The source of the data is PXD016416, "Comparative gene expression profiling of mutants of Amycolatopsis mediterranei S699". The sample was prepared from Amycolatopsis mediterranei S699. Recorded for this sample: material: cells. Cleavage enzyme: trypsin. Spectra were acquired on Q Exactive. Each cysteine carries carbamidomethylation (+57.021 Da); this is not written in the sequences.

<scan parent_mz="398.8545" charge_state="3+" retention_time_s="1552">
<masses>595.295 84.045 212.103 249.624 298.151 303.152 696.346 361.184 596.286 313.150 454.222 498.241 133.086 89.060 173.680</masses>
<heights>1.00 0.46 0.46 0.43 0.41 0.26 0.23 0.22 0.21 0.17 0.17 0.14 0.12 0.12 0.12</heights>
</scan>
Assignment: EGTPNTPHEGR, probability 0.99
PTMs: none; Mass error: -0.7 ppm; Matched intensity: 87%; Bonds covered: 5 of 10; Source protein: Acetyl-coenzyme A synthetase (acsA, A0A9R0P7A7); Protein positions: 338-348; Residues whose order the peaks leave open: E1-T3, P4-N5, E9-R11
Fragment matches: 595.30 y5 | 84.05 E-H2O immonium | 212.10 int PN | 249.62 y4^2 | 298.15 y5^2 | 303.15 y8^3 | 696.35 y6 | 361.18 y3 | 313.15 int TPN | 454.22 y8^2 | 498.24 y4